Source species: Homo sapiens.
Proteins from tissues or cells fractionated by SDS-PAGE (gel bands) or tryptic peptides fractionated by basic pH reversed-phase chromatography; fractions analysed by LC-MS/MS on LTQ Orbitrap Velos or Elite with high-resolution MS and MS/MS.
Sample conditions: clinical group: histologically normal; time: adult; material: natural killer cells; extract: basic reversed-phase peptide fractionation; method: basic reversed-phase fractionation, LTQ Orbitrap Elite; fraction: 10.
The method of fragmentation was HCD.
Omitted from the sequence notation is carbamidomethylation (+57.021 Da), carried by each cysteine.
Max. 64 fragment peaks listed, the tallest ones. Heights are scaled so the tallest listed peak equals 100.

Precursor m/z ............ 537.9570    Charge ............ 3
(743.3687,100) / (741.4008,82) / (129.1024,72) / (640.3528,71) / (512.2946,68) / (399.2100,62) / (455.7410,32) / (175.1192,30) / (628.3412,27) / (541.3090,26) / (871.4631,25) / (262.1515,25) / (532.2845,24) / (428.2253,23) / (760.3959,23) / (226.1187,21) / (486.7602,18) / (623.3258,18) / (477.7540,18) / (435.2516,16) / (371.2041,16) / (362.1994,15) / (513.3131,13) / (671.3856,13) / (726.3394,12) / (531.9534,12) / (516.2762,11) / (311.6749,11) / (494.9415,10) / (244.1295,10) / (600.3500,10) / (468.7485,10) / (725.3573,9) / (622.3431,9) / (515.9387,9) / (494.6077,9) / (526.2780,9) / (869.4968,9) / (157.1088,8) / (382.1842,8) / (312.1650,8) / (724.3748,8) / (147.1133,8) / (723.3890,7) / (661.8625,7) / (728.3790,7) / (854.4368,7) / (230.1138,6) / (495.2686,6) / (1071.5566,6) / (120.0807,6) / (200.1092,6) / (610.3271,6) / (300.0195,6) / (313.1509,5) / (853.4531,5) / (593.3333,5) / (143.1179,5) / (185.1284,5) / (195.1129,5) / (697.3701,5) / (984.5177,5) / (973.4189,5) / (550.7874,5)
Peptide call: RPSSLSDKTQLHSR
Reliability: almost certain
Other possibilities: nothing close
Modified residues: none
Elemental formula: C66H114N24O23
Calculated monoisotopic mass: 1610.8489 Da
Error: +0.2 ppm
From protein: Fermitin family homolog 3 (FERMT3, Q86UX7)
Residues: 215-228
Organism: Homo sapiens
Observed mass: 1610.849 Da
Ions assigned: y1-H2O+ (157.1088); y1+ (175.1192); y3++ (200.1092); internal TQ (230.1138); internal DK (244.1295); y2+ (262.1515); y5-H2O++ (311.6749); y5-NH3++ (312.1650); y6-H2O++ (362.1994); y6++ (371.2041); y3-NH3+ (382.1842); y3+ (399.2100); b4+ (428.2253); y7++ (435.2516); b9-H2O++ (477.7540); b9++ (486.7602); y4-NH3+ (495.2686); y4+ (512.2946); a5+ (513.3131); p-H2O+++ (531.9534); p-NH3+++ (532.2845); b5+ (541.3090); b10++ (550.7874); a6+ (600.3500); b6-H2O+ (610.3271); y5-H2O+ (622.3431); y5-NH3+ (623.3258); b6+ (628.3412); y5+ (640.3528); y6-H2O+ (723.3890); y6-NH3+ (724.3748); b7-H2O+ (725.3573); b7-NH3+ (726.3394); y13++ (728.3790); y6+ (741.4008); b7+ (743.3687); b8-H2O+ (853.4531); b8-NH3+ (854.4368); y7+ (869.4968); b8+ (871.4631); y8+ (984.5177); y9+ (1071.5566)